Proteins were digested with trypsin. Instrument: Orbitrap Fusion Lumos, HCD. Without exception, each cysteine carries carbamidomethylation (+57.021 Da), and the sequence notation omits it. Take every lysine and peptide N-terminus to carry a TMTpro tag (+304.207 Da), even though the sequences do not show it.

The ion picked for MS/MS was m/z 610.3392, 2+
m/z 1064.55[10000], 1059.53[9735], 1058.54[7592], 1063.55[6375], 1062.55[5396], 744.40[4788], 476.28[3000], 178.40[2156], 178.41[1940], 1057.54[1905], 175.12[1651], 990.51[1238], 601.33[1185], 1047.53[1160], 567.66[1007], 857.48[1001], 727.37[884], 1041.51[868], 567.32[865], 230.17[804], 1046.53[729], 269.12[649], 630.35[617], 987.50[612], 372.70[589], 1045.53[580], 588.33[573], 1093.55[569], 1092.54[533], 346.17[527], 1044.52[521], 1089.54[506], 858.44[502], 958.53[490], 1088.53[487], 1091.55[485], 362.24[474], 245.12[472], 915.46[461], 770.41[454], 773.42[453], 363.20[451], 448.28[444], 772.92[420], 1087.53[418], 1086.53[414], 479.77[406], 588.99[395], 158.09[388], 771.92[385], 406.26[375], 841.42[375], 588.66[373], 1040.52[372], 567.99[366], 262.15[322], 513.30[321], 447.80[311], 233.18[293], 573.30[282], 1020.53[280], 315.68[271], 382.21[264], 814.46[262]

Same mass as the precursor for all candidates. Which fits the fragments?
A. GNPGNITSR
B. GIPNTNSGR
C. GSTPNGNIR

Answer: A, GNPGNITSR.

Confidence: confident
Peak annotations: y1-NH3 (158.09) | y1 (175.12) | y2-NH3 (245.12) | y2 (262.15) | int NPG (269.12) | y3-NH3 (346.17) | b1 (362.24) | y3 (363.20) | y7(2+) (372.70) | int PGNI (382.21) | a2 (448.28) | b2 (476.28) | y5-NH3 (573.30) | parent-H2O(2+) (601.33) | b4 (630.35) | b5-NH3 (727.37) | b5 (744.40) | y8-NH3 (841.42) | b6 (857.48) | y8 (858.44) | b7 (958.53)